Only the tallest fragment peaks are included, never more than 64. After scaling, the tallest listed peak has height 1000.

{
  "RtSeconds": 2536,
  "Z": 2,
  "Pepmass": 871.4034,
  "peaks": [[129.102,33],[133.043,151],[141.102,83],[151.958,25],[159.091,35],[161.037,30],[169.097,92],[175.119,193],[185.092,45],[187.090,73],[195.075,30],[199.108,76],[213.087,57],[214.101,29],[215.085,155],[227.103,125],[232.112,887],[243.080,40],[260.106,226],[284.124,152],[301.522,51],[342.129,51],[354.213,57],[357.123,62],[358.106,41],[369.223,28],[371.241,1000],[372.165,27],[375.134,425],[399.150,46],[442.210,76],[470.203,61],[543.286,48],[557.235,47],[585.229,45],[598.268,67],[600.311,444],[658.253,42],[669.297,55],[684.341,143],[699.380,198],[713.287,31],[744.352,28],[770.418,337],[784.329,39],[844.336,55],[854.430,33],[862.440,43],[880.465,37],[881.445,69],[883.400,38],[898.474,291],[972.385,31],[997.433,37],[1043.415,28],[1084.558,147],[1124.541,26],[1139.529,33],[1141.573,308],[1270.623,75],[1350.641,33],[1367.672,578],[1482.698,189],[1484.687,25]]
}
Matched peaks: a1 at 133.04, immonium W at 159.09, y1 at 175.12, internal-DP-CO at 185.09, internal-PE-CO at 199.11, internal-DP at 213.09, internal-PE at 227.10, a2 at 232.11, b2 at 260.11, internal-PEG at 284.12, internal-DPE at 342.13, y3-NH3 at 354.21, b3-H2O at 357.12, y3 at 371.24, internal-GWQ at 372.17, b3 at 375.13, internal-DPEG at 399.15, internal-PEGW at 470.20, y5 at 543.29, y6 at 600.31, b6 at 658.25, internal-PEGWQA at 669.30, y13++ at 684.34, y7 at 699.38, y8 at 770.42, b7 at 844.34, y9-H2O at 880.47, y9-NH3 at 881.45, y9 at 898.47, b8 at 972.39, b9 at 1043.42, y10 at 1084.56, y11-NH3 at 1124.54, y11 at 1141.57, y12 at 1270.62, y13-NH3 at 1350.64, y13 at 1367.67, y14 at 1482.70
Proposed sequence: C(cam)VDPEGWQAVGGDPVR (99%)
Modifications: carbamidomethylation on C1
Calculated monoisotopic mass: 1740.7890 Da
Precursor error: +1.9 ppm
Intensity explained: 84%
Order taken from the database: C1-V2, G12-D13, P14-V15

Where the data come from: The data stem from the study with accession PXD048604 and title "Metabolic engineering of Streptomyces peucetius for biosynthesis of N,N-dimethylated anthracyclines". Biological source: Streptomyces peucetius subsp. caesius. Enzymatic digestion was performed using trypsin. For these measurements the instrument was Q Exactive HF and fragmentation was done by HCD.